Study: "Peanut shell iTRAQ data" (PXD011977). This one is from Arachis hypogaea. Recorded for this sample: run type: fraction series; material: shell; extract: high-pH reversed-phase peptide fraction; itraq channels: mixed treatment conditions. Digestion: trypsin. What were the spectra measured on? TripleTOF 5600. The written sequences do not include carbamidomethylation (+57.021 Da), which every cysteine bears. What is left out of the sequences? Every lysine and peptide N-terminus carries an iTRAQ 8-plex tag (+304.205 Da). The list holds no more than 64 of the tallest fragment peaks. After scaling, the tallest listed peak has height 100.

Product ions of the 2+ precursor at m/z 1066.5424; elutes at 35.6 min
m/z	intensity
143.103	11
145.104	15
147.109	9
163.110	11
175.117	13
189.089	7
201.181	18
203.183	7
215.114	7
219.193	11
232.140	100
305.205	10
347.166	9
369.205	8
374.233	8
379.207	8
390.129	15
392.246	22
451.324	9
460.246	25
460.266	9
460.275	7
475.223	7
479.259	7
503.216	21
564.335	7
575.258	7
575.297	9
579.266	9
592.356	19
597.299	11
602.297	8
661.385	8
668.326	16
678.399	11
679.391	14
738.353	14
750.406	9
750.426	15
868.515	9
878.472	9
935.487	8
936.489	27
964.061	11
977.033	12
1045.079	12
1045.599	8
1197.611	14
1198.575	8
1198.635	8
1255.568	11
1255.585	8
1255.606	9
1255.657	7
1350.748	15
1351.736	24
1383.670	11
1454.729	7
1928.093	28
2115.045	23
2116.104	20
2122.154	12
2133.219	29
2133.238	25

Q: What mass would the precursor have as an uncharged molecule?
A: 2131.070 Da, from (m/z − 1.00728) × 2.

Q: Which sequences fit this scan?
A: SSLSAQGFDVVYDINGR (very high, 99%)

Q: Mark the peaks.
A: 232.140 y2 | 392.246 b1 | 592.356 b3 | 750.426 b5 | 679.391 b4 | 1197.611 b9 | 175.117 y1 | 878.472 b6 | 661.385 b4-H2O | 935.487 y8 | 215.114 y2-NH3

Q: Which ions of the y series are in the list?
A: y1, y2 and y8.